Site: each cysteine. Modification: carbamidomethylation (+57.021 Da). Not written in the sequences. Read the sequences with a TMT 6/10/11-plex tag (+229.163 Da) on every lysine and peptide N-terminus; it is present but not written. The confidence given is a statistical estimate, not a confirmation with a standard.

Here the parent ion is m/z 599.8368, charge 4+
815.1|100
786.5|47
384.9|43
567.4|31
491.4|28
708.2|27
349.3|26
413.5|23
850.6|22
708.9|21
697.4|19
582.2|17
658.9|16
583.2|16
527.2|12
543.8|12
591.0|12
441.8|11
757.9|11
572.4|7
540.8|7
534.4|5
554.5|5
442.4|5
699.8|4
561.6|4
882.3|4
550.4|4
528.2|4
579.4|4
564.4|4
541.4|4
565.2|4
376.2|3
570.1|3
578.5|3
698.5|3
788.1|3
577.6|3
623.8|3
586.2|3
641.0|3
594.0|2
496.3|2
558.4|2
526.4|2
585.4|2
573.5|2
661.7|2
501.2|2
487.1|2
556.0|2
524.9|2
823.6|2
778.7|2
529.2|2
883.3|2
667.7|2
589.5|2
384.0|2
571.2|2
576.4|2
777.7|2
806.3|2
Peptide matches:
  LALAVAGGVVNSALYNVDAGHR: 80%
Labelled peaks: [(658.9, "y12++"), (708.2, "y13++"), (757.9, "y14++"), (786.5, "y15++"), (543.8, "y16+++"), (850.6, "y17++"), (567.4, "y17+++"), (527.2, "b3"), (697.4, "b5"), (349.3, "b5++"), (413.5, "b7++"), (441.8, "b8++"), (491.4, "b9++"), (384.9, "y7++ or b6++"), (815.1, "y16++ or b15++"), (528.2, "b3 isotope"), (698.5, "b5 isotope")]

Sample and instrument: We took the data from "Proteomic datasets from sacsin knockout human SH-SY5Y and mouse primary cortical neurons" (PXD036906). Derived from Mus musculus. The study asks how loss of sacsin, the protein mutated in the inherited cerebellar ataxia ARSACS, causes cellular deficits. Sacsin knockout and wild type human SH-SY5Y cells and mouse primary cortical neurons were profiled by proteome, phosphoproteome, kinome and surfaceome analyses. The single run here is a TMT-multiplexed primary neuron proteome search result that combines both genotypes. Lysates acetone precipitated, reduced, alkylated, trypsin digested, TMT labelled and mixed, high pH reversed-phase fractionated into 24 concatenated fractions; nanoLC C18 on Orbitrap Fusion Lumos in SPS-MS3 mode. Digestion of the proteins employed trypsin. Fragmented using CID. Low-resolution MS/MS; allow 0.5 m/z on fragment masses.